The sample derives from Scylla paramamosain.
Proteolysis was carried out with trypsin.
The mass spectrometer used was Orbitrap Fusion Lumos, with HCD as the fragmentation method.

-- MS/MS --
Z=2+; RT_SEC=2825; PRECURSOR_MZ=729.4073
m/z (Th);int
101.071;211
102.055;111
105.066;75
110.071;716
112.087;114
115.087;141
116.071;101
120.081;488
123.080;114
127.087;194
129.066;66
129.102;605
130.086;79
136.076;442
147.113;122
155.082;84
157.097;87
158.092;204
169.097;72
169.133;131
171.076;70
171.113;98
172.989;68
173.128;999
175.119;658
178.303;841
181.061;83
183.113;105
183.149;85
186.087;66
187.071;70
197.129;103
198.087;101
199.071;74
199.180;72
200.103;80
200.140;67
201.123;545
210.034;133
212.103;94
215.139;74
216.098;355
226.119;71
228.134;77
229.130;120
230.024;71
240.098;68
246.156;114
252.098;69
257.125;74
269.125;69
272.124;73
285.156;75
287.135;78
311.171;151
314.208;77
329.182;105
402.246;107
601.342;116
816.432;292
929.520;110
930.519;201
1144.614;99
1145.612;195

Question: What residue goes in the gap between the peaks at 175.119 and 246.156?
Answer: With a residue mass of 71.037, alanine (A) matches the gap of 71.037.

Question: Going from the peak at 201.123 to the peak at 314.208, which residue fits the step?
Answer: Spacing 113.085 -> leucine or isoleucine (L/I), residue mass 113.084.

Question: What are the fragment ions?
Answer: y1+ (175.119); y2+ (246.156); y4+ (402.246); y6+ (601.342); y8+ (816.432); y9+ (929.520); y11+ (1144.614); b2+ (201.123); b3+ (314.208); y1-NH3+ (158.092); y2-NH3+ (229.130); b2-H2O+ (183.113); a2+ (173.128); int(GVA) (228.134); int(AQG) (257.125); int(SQA-H2O) (269.125); int(QGV) (285.156); int(SQA) (287.135); int(LSQ-H2O) (311.171); int(LSQ) (329.182); Q immonium (101.071); R-NH3 immonium (112.087)

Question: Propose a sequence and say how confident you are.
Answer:
1) SLLSQLSQAQGVAR: 99%